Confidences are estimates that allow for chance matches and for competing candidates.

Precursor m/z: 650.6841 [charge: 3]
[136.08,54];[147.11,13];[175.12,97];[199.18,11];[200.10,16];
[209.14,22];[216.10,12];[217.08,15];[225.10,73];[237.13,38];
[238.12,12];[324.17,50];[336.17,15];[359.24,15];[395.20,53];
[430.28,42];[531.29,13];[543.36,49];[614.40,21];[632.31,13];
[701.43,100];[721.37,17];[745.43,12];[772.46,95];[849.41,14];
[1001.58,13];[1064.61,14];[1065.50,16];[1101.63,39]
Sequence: SHVAPSAAQTDLASALAALR 99%
Formula: C83H140N26O28 | Mass error: -1.3 ppm | Matched intensity: 81% | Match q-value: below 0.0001 | Precursor neutral mass: 1949.030 Da
Annotation:
  175.12 y_1
  359.24 y_3
  430.28 y_4
  543.36 y_5
  614.40 y_6
  701.43 y_7
  772.46 y_8
  1101.63 y_11
  225.10 b_2
  324.17 b_3
  395.20 b_4
  721.37 b_8
  1065.50 b_11
  632.31 b_7-H2O
  200.10 int. AQ
  209.14 int. HV-CO
  217.08 int. TD
  237.13 int. HV

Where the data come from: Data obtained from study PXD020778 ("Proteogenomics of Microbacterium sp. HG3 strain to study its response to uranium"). Species of origin: Microbacterium sp. Experimental condition: strain: HG3. The peptides come from proteins digested with trypsin. These spectra were measured on Q Exactive HF.